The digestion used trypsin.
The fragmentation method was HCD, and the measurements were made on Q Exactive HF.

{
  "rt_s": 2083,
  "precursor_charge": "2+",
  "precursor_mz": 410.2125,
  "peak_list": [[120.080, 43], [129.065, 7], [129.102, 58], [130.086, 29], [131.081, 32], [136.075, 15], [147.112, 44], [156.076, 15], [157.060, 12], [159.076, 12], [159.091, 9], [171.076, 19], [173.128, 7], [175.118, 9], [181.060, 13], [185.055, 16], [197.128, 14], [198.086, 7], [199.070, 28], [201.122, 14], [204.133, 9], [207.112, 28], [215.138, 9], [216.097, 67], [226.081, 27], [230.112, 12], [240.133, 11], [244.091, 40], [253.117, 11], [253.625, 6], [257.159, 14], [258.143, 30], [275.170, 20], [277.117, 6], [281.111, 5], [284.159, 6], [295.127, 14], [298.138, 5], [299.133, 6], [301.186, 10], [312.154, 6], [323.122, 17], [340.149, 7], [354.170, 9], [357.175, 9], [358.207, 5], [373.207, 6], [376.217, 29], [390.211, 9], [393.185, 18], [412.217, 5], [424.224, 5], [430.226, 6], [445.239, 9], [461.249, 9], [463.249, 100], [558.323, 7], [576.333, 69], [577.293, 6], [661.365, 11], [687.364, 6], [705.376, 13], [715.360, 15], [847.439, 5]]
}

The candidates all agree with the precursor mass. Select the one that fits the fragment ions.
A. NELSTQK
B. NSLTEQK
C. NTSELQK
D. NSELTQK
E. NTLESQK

The answer is NELSTQK, option A. Matching b and y ions: 8 for A, 3 for B, 4 for C, 4 for D and 4 for E.

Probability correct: 0.99
Assignments:
mz,ion
129.102,y1-H2O
130.086,y1-NH3
147.112,y1
173.128,int. LS-CO
201.122,int. LS
216.097,a2
226.081,b2-H2O
230.112,int. TQ
244.091,b2
257.159,y2-H2O
258.143,y2-NH3
275.170,y2
340.149,b3-NH3
357.175,b3
358.207,y3-H2O
376.217,y3
430.226,int. LSTQ
445.239,y4-H2O
463.249,y4
558.323,y5-H2O
576.333,y5
687.364,y6-H2O
705.376,y6